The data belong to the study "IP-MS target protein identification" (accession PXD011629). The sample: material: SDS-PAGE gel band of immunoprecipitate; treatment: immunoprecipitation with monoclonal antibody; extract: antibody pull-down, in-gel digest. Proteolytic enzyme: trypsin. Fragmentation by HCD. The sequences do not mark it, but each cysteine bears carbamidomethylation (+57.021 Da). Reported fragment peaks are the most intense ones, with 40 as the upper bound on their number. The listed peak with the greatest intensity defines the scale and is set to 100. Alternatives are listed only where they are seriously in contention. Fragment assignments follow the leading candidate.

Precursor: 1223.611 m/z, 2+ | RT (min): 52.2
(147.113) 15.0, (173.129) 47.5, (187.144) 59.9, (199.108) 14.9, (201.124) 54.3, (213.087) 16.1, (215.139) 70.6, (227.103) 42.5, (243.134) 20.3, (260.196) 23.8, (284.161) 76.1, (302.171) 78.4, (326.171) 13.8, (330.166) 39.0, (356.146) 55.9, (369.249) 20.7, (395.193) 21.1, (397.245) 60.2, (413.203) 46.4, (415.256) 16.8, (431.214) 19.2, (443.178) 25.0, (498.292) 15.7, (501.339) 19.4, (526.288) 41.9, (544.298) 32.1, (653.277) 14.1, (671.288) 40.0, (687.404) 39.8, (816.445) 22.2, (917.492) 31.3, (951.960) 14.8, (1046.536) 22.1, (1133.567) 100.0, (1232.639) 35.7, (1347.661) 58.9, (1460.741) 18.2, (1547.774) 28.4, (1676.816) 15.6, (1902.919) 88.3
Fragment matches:
147.113 y1
260.196 y2
501.339 y4
687.404 y6
816.445 y7
917.492 y8
1046.536 y9
1133.567 y10
1232.639 y11
1347.661 y12
1460.741 y13
1547.774 y14
1676.816 y15
1902.919 y17
951.960 y17²⁺
215.139 b2
302.171 b3
415.256 b4
544.298 b5
284.161 b3-H2O
397.245 b4-H2O
526.288 b5-H2O
187.144 a2
173.129 internal LS-CO
199.108 internal EP-CO
201.124 internal LS
227.103 internal EP
243.134 internal LE
330.166 internal SLE
356.146 internal EPE
443.178 internal PEES
671.288 internal PEESLD
Suggested sequence: TLSLEPEESLDVSETEGEQILK
Assignment confidence: very strong, 99%
Modified residues: none | Monoisotopic mass: 2445.2010 Da | Matched intensity: 89% | Measured neutral mass: 2445.207 Da | Stretches of unproven order: T1-L2, P6-E7, G17-E18, Q19-I20